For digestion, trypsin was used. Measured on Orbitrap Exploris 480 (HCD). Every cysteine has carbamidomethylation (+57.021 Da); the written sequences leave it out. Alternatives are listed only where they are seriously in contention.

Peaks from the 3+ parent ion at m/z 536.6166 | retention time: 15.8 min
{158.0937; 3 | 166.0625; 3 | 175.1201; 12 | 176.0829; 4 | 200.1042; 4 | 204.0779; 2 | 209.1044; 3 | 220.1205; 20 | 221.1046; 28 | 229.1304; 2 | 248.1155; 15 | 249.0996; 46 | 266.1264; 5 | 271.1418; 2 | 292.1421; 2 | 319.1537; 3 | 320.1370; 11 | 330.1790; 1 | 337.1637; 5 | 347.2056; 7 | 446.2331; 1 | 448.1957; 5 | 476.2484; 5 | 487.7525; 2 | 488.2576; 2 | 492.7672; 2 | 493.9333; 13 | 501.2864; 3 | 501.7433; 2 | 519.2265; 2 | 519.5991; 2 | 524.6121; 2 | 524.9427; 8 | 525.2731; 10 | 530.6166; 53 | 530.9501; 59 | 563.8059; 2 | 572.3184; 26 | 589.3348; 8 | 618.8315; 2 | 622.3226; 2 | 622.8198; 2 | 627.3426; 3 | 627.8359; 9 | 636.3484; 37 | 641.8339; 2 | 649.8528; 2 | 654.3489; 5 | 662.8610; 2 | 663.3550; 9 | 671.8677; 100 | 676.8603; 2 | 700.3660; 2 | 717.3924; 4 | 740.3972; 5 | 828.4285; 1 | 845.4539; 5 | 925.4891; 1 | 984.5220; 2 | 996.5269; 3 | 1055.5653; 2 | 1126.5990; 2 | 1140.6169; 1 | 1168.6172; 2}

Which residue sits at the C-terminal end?
The residue is arginine (R).

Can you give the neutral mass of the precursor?
The m/z less the proton mass (1.00728), all multiplied by 3, is 1606.828 Da.

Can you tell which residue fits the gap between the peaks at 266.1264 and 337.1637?
A gap of 71.0373 fits alanine (A), residue mass 71.0371.

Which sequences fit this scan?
{"QHAQAARQQLETAR": "very high"}

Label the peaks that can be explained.
175.12	y1
347.21	y3
476.25	y4
589.33	y5
717.39	y6
845.45	y7
501.29	y8^2
572.32	y10^2
636.35	y11^2
671.87	y12^2
740.40	y13^2
493.93	y13^3
266.13	b2
337.16	b3
446.23	b8^2
158.09	y1-NH3
229.13	y2-NH3
330.18	y3-NH3
700.37	y6-NH3
828.43	y7-NH3
984.52	y8-NH3
492.77	y8-NH3^2
1055.57	y9-NH3
1126.60	y10-NH3
563.81	y10-NH3^2
627.34	y11-H2O^2
627.84	y11-NH3^2
662.86	y12-H2O^2
663.36	y12-NH3^2
248.12	b2-H2O
249.10	b2-NH3
319.15	b3-H2O
320.14	b3-NH3
448.20	b4-NH3
622.32	b11-H2O^2
622.82	b11-NH3^2
530.62	p-H2O^3
530.95	p-NH3^3
200.10	internal AQ
209.10	internal HA
271.14	internal AQA